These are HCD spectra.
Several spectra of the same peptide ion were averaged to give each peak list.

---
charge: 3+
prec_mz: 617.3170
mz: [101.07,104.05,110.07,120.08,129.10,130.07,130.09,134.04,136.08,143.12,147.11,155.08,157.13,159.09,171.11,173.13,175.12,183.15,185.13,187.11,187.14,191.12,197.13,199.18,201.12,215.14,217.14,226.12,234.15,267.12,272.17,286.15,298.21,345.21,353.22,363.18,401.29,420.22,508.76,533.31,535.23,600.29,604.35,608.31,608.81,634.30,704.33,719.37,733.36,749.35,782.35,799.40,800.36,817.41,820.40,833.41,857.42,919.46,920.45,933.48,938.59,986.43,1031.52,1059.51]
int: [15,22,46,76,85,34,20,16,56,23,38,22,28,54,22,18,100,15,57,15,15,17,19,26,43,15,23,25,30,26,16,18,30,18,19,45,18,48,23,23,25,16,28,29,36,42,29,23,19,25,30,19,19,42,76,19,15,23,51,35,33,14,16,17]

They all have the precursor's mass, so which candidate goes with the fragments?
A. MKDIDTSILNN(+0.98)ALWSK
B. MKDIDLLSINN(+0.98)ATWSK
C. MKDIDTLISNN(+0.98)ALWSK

Which one? C, MKDIDTLISNN(+0.98)ALWSK.

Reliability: probable, 90%
Next best: MKDIDTLISN(+0.98)NALWSK (outside chance, 5%)
Peaks accounted for for the first candidate: y1-H2O (129.10); immonium W (159.09); y8 (920.45); y3 (420.22); b7 (817.41); y1 (147.11); y2 (234.15); b6 (704.33); y5 (604.35); y9-NH3^2 (508.76); y6 (719.37); y4 (533.31); immonium M (104.05); y1-NH3 (130.09); y7 (833.41); b7-H2O (799.40)